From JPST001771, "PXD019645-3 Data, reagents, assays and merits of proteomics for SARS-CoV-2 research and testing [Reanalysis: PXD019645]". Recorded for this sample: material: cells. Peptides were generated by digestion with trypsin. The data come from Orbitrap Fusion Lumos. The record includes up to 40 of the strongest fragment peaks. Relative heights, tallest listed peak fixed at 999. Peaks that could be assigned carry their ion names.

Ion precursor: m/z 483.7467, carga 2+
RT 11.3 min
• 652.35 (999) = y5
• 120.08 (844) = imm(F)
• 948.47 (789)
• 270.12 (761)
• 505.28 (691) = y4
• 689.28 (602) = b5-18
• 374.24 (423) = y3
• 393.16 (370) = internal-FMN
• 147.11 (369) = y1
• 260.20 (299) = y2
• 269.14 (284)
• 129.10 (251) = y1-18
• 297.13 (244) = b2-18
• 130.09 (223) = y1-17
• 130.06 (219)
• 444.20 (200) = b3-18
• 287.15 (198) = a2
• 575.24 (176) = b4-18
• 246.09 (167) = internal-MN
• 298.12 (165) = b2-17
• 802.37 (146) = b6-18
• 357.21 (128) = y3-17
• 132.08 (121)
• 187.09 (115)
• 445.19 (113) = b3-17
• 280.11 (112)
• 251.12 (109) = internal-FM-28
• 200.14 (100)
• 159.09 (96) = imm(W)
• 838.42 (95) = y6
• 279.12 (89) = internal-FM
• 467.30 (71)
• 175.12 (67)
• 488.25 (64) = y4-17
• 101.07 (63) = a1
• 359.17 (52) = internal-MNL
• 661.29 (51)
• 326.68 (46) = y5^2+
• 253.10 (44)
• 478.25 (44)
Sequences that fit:
1) QWFMNLK (high, 99%)
Mods: none; Chemical formula: C46H67N11O10S; Theoretical neutral mass: 965.4793 Da; Mass error: -0.5 ppm; Intensity explained: 72%; Bonds covered: 6 of 6; Residues the ladder does not order: none